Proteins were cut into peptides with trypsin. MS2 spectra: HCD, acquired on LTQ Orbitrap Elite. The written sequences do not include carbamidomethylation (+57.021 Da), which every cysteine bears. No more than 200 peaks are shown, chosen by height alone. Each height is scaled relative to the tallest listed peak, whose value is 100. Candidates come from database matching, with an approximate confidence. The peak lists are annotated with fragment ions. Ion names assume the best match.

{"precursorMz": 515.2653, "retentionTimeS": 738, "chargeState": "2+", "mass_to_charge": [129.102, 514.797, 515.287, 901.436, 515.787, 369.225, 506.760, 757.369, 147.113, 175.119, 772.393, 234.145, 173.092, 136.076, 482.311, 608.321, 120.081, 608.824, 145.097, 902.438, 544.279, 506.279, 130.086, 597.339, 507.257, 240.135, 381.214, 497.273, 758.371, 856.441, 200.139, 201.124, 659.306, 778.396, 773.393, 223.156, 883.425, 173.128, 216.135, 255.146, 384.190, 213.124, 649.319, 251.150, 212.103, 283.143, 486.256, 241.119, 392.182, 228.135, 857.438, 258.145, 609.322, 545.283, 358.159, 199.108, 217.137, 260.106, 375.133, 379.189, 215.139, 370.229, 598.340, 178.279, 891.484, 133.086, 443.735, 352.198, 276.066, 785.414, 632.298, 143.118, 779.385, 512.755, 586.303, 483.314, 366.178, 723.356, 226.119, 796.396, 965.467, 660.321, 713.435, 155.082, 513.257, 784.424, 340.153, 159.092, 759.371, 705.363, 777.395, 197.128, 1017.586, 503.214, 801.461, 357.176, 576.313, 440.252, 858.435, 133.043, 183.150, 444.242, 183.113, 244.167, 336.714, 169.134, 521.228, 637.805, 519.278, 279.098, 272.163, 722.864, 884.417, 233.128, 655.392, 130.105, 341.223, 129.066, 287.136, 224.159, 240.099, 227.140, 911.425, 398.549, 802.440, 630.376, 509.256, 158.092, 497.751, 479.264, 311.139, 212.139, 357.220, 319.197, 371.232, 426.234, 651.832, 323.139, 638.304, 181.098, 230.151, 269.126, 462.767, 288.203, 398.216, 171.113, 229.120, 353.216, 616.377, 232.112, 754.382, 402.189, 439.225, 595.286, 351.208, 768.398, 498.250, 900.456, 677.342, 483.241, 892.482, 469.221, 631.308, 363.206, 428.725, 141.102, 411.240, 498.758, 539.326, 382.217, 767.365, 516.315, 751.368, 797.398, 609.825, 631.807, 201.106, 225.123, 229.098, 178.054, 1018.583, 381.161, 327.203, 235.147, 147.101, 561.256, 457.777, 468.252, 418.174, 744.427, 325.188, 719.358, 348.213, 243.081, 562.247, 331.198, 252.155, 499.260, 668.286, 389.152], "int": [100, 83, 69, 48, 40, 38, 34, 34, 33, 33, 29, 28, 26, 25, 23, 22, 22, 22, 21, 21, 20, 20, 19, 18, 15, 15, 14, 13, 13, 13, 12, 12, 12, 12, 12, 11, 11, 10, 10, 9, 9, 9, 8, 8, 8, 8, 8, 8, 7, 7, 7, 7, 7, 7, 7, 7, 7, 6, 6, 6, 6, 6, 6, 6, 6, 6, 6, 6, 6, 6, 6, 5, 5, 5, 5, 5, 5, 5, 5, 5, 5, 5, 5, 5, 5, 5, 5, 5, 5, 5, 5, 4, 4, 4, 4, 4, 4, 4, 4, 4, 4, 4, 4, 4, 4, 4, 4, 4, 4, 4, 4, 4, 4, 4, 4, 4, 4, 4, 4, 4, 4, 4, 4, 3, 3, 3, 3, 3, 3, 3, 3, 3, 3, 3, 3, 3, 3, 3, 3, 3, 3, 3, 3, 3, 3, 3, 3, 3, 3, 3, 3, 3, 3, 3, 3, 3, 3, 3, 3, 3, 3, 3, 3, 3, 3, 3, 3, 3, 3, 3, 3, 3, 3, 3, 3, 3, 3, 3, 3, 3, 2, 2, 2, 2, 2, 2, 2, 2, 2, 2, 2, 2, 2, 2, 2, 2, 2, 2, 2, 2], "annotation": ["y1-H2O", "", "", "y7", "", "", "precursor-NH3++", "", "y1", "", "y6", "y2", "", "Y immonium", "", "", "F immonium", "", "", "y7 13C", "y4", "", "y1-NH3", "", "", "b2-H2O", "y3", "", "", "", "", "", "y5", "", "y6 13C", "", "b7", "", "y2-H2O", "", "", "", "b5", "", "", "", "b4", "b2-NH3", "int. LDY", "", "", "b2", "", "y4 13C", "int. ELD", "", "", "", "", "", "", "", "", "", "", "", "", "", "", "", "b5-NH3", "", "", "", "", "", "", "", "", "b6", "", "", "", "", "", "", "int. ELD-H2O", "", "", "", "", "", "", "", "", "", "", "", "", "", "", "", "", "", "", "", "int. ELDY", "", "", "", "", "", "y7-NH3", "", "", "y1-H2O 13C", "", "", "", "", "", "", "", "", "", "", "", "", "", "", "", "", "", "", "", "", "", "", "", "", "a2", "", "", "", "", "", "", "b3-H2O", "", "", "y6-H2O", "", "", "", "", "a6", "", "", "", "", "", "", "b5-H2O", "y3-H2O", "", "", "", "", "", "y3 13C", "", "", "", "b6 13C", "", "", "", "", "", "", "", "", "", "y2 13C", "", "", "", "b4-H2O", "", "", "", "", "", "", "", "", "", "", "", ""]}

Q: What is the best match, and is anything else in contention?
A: KELDYFSK
Conf.: high
Also possible: none

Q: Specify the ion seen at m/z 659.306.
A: The ion observed at m/z 659.306 is y5. It represents the last 5 residues (DYFSK), charge 1+.